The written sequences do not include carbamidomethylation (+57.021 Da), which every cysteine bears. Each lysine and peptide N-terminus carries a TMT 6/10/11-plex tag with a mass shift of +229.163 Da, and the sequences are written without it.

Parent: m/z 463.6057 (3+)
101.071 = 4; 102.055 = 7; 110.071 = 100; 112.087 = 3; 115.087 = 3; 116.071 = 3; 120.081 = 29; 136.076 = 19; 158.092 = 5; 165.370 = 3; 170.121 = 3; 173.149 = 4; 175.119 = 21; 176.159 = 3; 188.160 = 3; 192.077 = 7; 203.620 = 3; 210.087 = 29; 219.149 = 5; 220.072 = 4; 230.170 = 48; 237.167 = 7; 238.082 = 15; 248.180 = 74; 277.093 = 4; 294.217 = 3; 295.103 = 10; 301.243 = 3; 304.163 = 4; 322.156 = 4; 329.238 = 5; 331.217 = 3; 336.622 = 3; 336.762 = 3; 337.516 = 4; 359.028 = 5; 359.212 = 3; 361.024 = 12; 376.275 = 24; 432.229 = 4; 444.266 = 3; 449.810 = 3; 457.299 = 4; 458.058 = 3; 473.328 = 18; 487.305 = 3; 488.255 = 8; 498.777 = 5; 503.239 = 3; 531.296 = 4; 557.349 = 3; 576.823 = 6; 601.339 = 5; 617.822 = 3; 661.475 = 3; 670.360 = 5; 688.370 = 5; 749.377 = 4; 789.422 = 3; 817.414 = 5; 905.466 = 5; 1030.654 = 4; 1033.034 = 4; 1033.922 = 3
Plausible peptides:
- EEISEVPK, 90%
Modifications: only the fixed ones; Formula: C56[13C]8H107N11[15N]2O20; Calculated mass: 1387.7964 Da; Precursor error: -0.8 ppm; Intensity explained: 23%; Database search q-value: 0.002; Protein: SWI/SNF complex subunit SMARCC2 (Smarcc2, Q6PDG5); Protein positions: 788-795; Organism: Mus musculus; Order not shown by the fragments: none
Peak identities: 102.055 -> imm(E); 230.170 -> whole tag; 237.167 -> y2++; 331.217 -> a1; 359.212 -> b1; 376.275 -> y1; 473.328 -> y2; 488.255 -> b2; 601.339 -> b3; 670.360 -> b4-H2O; 688.370 -> b4; 789.422 -> a5; 817.414 -> b5

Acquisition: Sample from Mus musculus. Sample details: material: primary lung fibroblasts; tmt channels: control, hypoosmotic, hyperosmotic, low temperature, high temperature (duplicates) mixed in one run. Enzymatic digestion was performed using trypsin. The mass spectrometer used was Q Exactive, with HCD as the fragmentation method.